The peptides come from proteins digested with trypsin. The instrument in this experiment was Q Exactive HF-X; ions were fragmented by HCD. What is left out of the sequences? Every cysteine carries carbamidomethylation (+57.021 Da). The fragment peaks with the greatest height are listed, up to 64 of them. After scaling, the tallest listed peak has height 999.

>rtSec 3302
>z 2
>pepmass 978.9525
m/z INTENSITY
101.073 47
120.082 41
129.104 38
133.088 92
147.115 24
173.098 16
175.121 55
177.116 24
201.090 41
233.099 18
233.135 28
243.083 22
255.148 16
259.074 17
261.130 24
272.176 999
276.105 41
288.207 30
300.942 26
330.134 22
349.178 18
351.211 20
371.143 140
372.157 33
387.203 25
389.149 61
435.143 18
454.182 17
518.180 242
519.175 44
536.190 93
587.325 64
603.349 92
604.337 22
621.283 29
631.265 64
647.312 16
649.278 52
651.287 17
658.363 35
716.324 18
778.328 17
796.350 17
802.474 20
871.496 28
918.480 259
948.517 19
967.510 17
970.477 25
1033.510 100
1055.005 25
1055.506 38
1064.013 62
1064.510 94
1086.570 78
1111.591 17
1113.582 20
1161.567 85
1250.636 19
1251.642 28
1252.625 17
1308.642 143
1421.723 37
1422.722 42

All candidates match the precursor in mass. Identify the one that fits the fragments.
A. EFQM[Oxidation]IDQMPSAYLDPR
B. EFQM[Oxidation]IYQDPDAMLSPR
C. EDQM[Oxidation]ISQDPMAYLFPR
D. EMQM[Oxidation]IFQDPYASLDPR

EMQM[Oxidation]IFQDPYASLDPR, listed as D. The matched b and y ions number 4 for A, 2 for B, 2 for C and 14 for D.

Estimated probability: 90%
Explained peaks:
| m/z | ion |
|---|---|
| 101.073 | Imm-Q |
| 120.082 | Imm-F |
| 175.121 | y1 |
| 233.099 | a2 |
| 233.135 | internal M[Oxidation]I-CO |
| 243.083 | b2-H2O |
| 255.148 | y2-NH3 |
| 261.130 | internal M[Oxidation]I |
| 272.176 | y2 |
| 276.105 | internal QM[Oxidation] |
| 371.143 | b3-H2O |
| 387.203 | y3 |
| 389.149 | b3 |
| 518.180 | b4-H2O |
| 536.190 | b4 |
| 587.325 | y5 |
| 621.283 | a5 |
| 631.265 | b5-H2O |
| 647.312 | internal PYASLD |
| 649.278 | b5 |
| 658.363 | y6 |
| 778.328 | b6-H2O |
| 796.350 | b6 |
| 918.480 | y8 |
| 1033.510 | y9 |
| 1161.567 | y10 |
| 1308.642 | y11 |
| 1421.723 | y12 |
| 1422.722 | y12 iso1 |